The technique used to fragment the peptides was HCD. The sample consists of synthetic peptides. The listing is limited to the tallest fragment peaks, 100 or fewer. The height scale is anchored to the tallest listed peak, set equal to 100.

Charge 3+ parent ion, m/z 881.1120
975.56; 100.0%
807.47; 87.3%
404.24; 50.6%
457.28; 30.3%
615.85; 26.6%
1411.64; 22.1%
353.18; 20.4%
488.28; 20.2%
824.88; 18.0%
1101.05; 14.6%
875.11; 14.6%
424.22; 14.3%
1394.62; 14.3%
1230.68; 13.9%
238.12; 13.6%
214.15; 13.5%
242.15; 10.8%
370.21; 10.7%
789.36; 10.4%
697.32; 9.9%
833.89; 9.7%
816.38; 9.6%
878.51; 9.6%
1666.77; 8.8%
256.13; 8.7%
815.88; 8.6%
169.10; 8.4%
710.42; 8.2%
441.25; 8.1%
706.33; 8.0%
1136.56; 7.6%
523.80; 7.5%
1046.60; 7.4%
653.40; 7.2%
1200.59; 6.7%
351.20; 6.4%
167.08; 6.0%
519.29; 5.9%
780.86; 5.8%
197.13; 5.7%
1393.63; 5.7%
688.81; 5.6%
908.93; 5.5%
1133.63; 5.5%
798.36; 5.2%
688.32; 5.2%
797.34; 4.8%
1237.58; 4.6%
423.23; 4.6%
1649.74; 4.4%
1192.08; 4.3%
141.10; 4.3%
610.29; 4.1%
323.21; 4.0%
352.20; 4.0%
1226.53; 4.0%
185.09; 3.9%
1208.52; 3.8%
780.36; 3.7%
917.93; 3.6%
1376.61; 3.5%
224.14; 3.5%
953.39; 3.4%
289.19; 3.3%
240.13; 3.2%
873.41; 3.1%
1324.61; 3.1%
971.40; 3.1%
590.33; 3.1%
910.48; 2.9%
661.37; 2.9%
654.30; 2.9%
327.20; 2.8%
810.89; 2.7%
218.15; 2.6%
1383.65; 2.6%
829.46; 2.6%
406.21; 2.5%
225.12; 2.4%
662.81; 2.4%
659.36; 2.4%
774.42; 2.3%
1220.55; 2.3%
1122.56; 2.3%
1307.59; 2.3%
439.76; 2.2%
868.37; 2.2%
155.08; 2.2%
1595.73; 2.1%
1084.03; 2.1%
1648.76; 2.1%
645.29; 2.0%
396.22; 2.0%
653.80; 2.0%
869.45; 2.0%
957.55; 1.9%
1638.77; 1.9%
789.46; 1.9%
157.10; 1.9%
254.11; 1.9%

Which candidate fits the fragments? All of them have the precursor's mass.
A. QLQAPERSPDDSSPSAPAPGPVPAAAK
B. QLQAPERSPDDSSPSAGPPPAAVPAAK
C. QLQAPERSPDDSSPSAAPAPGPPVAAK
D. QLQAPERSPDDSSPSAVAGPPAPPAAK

A fits best. Count the b and y ions that match: 36 for A, 27 for B, 30 for C and 27 for D.

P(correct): 0.99
Peak annotations: y2 218.15 | y3 289.19 | y5 457.28 | y7 653.40 | y7^2+ 327.20 | y8 710.42 | y9 807.47 | y9^2+ 404.24 | y10 878.51 | y10^2+ 439.76 | y11 975.56 | y11^2+ 488.28 | y12 1046.60 | y12^2+ 523.80 | y13 1133.63 | y14 1230.68 | y14^2+ 615.85 | y15^2+ 659.36 | y23^2+ 1101.05 | y24^2+ 1136.56 | y25^2+ 1200.59 | b2 242.15 | b3 370.21 | b4 441.25 | b8 910.48 | b10 1122.56 | b11 1237.58 | b12 1324.61 | b12^2+ 662.81 | b13 1411.64 | b13^2+ 706.33 | b15 1595.73 | b15^2+ 798.36 | b16 1666.77 | b16^2+ 833.89 | b18^2+ 917.93 | y25-NH3^2+ 1192.08 | b2-H2O 224.14 | b2-NH3 225.12 | b3-H2O 352.20 | b3-NH3 353.18 | b4-H2O 423.23 | b4-NH3 424.22 | b11-NH3 1220.55 | b11-H2O^2+ 610.29 | b12-NH3 1307.59 | b12-H2O^2+ 653.80 | b12-NH3^2+ 654.30 | b13-H2O 1393.63 | b13-NH3 1394.62 | b13-H2O^2+ 697.32 | b15-H2O^2+ 789.36 | b16-H2O 1648.76 | b16-NH3 1649.74 | b16-H2O^2+ 824.88 | b17-H2O^2+ 873.41 | b18-H2O^2+ 908.93 | b22-H2O^2+ 1084.03 | a2 214.15 | a13 1383.65 | a16 1638.77 | precursor-H2O^3+ 875.11 | int(AP-CO) 141.10 | int(PG) 155.08 | int(SP-CO) 157.10 | int(SP-H2O) 167.08 | int(AP) 169.10 | int(SP) 185.09 | int(PV) 197.13 | int(PSA-H2O) 238.12 | int(APA) 240.13 | int(PSA) 256.13 | int(PGPV) 351.20 | int(PAPGPV) 519.29